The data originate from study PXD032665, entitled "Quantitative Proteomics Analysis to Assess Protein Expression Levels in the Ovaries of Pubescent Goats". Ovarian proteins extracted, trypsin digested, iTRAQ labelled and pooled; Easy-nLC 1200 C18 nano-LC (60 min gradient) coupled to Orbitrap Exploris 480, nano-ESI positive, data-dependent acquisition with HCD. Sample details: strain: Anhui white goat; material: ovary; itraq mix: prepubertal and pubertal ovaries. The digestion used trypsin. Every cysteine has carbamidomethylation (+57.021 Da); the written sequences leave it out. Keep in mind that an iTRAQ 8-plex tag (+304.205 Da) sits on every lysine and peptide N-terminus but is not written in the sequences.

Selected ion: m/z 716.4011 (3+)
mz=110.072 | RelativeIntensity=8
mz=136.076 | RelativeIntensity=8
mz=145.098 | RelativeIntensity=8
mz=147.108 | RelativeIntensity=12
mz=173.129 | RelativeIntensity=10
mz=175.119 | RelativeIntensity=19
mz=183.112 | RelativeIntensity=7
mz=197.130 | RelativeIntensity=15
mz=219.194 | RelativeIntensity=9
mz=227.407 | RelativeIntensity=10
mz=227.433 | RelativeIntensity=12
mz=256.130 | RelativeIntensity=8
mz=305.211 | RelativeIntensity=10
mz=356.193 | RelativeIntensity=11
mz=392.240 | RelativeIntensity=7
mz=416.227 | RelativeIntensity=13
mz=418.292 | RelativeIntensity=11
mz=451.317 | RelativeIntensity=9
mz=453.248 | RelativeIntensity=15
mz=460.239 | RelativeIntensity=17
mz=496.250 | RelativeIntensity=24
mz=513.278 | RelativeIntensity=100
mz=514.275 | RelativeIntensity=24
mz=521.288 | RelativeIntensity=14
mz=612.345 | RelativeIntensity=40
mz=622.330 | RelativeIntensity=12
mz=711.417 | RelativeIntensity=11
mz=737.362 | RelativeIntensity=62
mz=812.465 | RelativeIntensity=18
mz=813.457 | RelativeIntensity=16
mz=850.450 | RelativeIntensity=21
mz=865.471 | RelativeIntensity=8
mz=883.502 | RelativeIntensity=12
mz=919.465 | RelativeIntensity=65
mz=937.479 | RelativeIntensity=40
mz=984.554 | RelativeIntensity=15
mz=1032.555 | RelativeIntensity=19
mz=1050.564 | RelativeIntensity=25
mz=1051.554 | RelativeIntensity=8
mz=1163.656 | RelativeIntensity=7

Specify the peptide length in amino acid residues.
The peptide has 18 residues.

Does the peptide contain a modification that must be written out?
No reportable modification.

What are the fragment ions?
- 175.119: y1 +R
- 416.227: y4 +PSG
- 513.278: y5 +P
- 612.345: y6 +V
- 711.417: y7 +V
- 812.465: y8 +T
- 883.502: y9 +A
- 984.554: y10 +T
- 521.288: b2 +SE
- 622.330: b3 +T
- 737.362: b4 +D
- 850.450: b5 +L
- 937.479: b6 +S
- 1050.564: b7 +L
- 1163.656: b8 +L
- 496.250: y5-NH3
- 919.465: b6-H2O
- 1032.555: b7-H2O
- 197.130: internal VP
- 305.211: tag ion

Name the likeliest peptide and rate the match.
SETDLSLLTATVVPPSGR (prob. 0.99)

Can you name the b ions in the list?
b2, b3, b4, b5, b6, b7 and b8.

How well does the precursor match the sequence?
The deviation from the calculated m/z of 716.4002 is +1.2 ppm.